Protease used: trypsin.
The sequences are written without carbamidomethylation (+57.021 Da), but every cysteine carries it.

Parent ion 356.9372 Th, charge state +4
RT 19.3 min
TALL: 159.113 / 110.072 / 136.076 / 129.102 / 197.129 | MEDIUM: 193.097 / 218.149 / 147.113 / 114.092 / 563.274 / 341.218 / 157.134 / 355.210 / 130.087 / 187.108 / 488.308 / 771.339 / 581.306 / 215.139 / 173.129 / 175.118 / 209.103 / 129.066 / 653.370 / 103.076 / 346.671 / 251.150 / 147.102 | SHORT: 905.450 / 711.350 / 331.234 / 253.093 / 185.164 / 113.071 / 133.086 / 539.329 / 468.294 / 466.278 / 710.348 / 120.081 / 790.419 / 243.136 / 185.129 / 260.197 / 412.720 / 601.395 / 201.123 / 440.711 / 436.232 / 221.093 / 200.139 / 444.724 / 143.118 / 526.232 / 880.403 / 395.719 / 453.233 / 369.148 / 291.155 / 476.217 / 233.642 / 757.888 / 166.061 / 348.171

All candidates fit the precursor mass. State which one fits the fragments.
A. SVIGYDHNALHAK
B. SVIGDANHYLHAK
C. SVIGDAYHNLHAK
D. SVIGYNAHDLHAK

A; SVIGYDHNALHAK. Matched b and y ion counts: 12 for A, 6 for B, 6 for C and 8 for D.

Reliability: confident
Fragment matches:
- 159.113: a2
- 110.072: imm H
- 136.076: imm Y
- 129.102: y1-H2O
- 193.097: int. GY-CO
- 218.149: y2
- 147.113: y1
- 563.274: y10^2
- 157.134: int. AL-CO
- 355.210: y3
- 130.087: y1-NH3
- 187.108: b2
- 209.103: int. HA
- 653.370: y6
- 251.150: int. LH
- 905.450: y8
- 253.093: int. DH
- 539.329: y5
- 468.294: y4
- 790.419: y7
- 185.129: int. AL
- 201.123: y2-NH3
- 436.232: int. HNAL
- 221.093: int. GY
- 200.139: y2-H2O
- 444.724: y8-NH3^2
- 395.719: y7^2
- 453.233: y8^2